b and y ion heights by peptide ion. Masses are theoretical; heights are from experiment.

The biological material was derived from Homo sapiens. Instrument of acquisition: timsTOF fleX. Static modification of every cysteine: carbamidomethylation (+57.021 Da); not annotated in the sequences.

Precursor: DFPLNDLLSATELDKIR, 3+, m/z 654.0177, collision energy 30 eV
849.475   100.0 = y(15)++
800.949   93.1 = y(14)++
288.203   62.7 = y(2)
573.330   49.0 = y(10)++
874.499   38.2 = y(7)
1145.652   31.4 = y(10)
1258.737   22.5 = y(11)
744.407   21.6 = y(13)++

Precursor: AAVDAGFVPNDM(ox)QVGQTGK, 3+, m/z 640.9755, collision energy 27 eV
595.777   100.0 = y(11)++
747.356   90.2 = y(14)++
433.241   85.3 = y(4)
645.311   84.3 = y(12)++
589.330   83.4 = y(6)
490.262   66.7 = y(5)
717.389   61.8 = y(7)
632.304   54.9 = b(7)
428.214   50.0 = b(5)
490.229   49.0 = y(9)++
864.424   49.0 = y(8)
1190.547   47.1 = y(11)
889.923   46.1 = y(17)++
718.846   45.1 = y(13)++
485.235   36.3 = b(6)
782.875   33.4 = y(15)++
731.372   20.6 = b(8)
979.451   17.7 = y(9)

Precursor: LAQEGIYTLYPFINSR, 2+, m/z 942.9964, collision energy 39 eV
733.399   100.0 = y(6)
1110.594   94.6 = y(9)
612.335   61.3 = b(6)
442.230   45.9 = b(4)
775.398   44.1 = b(7)
1273.658   40.6 = y(10)
376.194   39.6 = y(3)
499.251   36.9 = b(5)
876.446   26.1 = b(8)
1009.547   22.5 = y(8)
896.462   21.6 = y(7)
989.530   20.7 = b(9)
1152.594   19.8 = b(10)
489.278   16.2 = y(4)
1396.715   8.1 = b(12)

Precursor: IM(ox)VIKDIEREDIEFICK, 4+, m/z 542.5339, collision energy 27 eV
679.853   100.0 = b(11)++
726.364   68.1 = y(11)++
847.925   64.6 = y(13)++
669.822   61.8 = y(10)++
360.195   56.2 = b(3)
783.877   54.9 = y(12)++
567.296   50.7 = y(4)
473.279   44.4 = b(4)
736.395   38.2 = b(12)++
1053.492   38.2 = y(8)
800.916   36.1 = b(13)++
930.992   34.7 = b(15)++
420.228   31.2 = y(3)
809.423   30.6 = y(6)
307.143   29.9 = y(2)
904.467   29.2 = y(14)++
696.339   27.8 = y(5)
716.401   16.7 = b(6)

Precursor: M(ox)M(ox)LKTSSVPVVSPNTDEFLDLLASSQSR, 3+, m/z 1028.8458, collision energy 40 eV
998.474   100.0 = b(18)++
860.418   82.6 = b(16)++
1236.658   77.2 = y(11)
1039.524   64.1 = y(19)++
861.479   59.8 = y(8)
811.369   34.8 = b(7)
635.311   29.3 = y(6)
1389.712   27.2 = b(13)
1089.590   22.8 = y(10)
1604.802   9.8 = b(15)

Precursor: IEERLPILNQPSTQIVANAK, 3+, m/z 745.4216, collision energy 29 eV
514.790   100.0 = y(10)++
603.846   100.0 = b(10)++
964.583   88.3 = b(8)
641.362   87.3 = b(5)
482.795   76.6 = b(8)++
866.983   72.4 = b(15)++
1028.573   72.4 = y(10)
851.499   67.0 = b(7)
692.383   59.6 = y(13)++
502.298   54.2 = y(5)
615.382   54.2 = y(6)
403.230   50.0 = y(4)
996.565   33.0 = y(18)++
1206.684   27.7 = b(10)
844.489   21.3 = y(8)
1078.625   20.2 = b(9)
528.278   19.2 = b(4)

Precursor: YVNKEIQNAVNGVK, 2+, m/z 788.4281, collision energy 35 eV
587.351   100.0 = y(6)
634.320   94.6 = b(5)
1071.579   76.8 = y(10)
1199.674   76.8 = y(11)
701.394   75.0 = y(7)
1060.542   75.0 = b(9)
505.277   73.2 = b(4)
1313.717   73.2 = y(12)
829.453   62.5 = y(8)
747.404   46.4 = b(6)
942.537   16.1 = y(9)

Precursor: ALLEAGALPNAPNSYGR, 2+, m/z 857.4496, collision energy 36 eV
975.464   100.0 = y(9)
626.351   85.5 = b(7)
739.435   70.3 = b(8)
427.255   60.9 = b(4)
498.292   60.9 = b(5)
764.369   42.7 = y(7)
555.314   38.4 = b(6)
1416.687   37.7 = y(14)
1088.548   35.5 = y(10)
693.331   33.3 = y(6)
1021.568   28.3 = b(11)
950.531   27.5 = b(10)
1159.585   24.6 = y(11)
1216.607   24.6 = y(12)
482.236   15.2 = y(4)
878.411   7.2 = y(8)

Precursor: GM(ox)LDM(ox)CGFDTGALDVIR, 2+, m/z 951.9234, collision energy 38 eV
502.298   100.0 = y(4)
615.382   86.0 = y(5)
797.263   73.7 = b(7)
743.441   17.5 = y(7)
387.271   15.8 = y(3)

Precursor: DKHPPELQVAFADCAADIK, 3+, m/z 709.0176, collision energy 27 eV
667.349   100.0 = b(12)++
933.428   58.1 = b(17)++
473.243   56.0 = b(8)++
432.200   53.9 = y(8)++
631.830   51.0 = b(11)++
989.970   49.7 = b(18)++
381.188   42.0 = b(3)
872.932   40.6 = y(16)++
1044.547   35.7 = b(9)
517.298   33.6 = y(5)
1081.498   30.1 = y(10)
677.329   26.6 = y(6)
522.777   20.3 = b(9)++
875.914   20.3 = b(16)++
792.356   19.6 = y(7)
1115.584   18.9 = b(10)
945.479   16.8 = b(8)
863.393   7.0 = y(8)
1010.461   7.0 = y(9)
446.261   6.3 = y(4)

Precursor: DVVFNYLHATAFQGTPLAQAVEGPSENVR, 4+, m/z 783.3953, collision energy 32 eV
733.884   100.0 = y(14)++
701.358   76.9 = y(6)
758.379   55.8 = y(7)
986.490   52.2 = y(9)
1073.042   52.2 = b(20)++
887.422   49.8 = y(8)
493.749   49.2 = y(9)++
379.693   44.2 = y(7)++
1215.608   44.2 = b(23)++
530.267   43.7 = b(9)++
593.297   42.2 = y(11)++
314.171   40.7 = b(3)
832.907   39.7 = b(15)++
616.309   38.2 = b(11)++
689.843   37.7 = b(12)++
580.790   37.2 = b(10)++
988.489   35.2 = b(8)
517.273   33.2 = y(4)
753.872   33.2 = b(13)++
604.305   30.2 = y(5)
782.383   29.6 = b(14)++
1378.679   29.2 = b(12)
461.239   27.6 = b(4)
784.407   25.1 = y(15)++
1057.527   25.1 = y(10)
1256.623   25.1 = y(12)
738.346   24.1 = b(6)
876.947   23.1 = y(17)++
1160.573   22.6 = b(10)
1185.586   20.6 = y(11)
1059.526   18.6 = b(9)
628.815   17.6 = y(12)++
575.282   13.6 = b(5)
1231.611   12.1 = b(11)
388.230   10.6 = y(3)
937.975   6.0 = b(17)++
881.433   4.5 = b(16)++

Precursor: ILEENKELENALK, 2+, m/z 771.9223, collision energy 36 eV
599.304   100.0 = b(5)
485.261   88.9 = b(4)
816.446   88.9 = y(7)
1098.568   87.5 = b(9)
1058.584   81.9 = y(9)
856.441   72.2 = b(7)
356.218   68.1 = b(3)
969.525   68.1 = b(8)
944.541   55.6 = y(8)
1316.669   37.5 = y(11)
727.398   29.2 = b(6)
1283.648   29.2 = b(11)
687.404   27.8 = y(6)
1187.627   13.9 = y(10)

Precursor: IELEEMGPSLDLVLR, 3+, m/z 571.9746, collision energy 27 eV
288.203   100.0 = y(2)
615.382   84.9 = y(5)
802.365   74.0 = b(7)
614.303   61.6 = b(5)
969.573   57.5 = y(9)
912.551   53.4 = y(8)
986.450   37.0 = b(9)
745.344   17.8 = b(6)
815.499   16.4 = y(7)
387.271   13.7 = y(3)
1327.645   13.7 = b(12)

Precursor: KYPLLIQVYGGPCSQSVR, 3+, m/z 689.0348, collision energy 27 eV
890.415   100.0 = y(8)
555.753   85.2 = y(10)++
669.317   83.8 = y(12)++
1110.500   72.9 = y(10)
474.222   68.9 = y(9)++
478.302   47.3 = b(8)++
428.768   45.3 = b(7)++
728.471   42.6 = b(6)
576.310   41.9 = y(5)
736.341   35.8 = y(6)
947.436   34.4 = y(9)
1118.661   34.4 = b(9)
615.386   29.7 = b(5)
445.711   29.1 = y(8)++
1209.568   27.7 = y(11)
945.993   26.3 = b(17)++
417.200   19.6 = y(7)++
833.393   17.6 = y(7)
955.598   17.6 = b(8)
856.529   15.5 = b(7)
852.943   14.9 = b(15)++
838.943   6.1 = y(15)++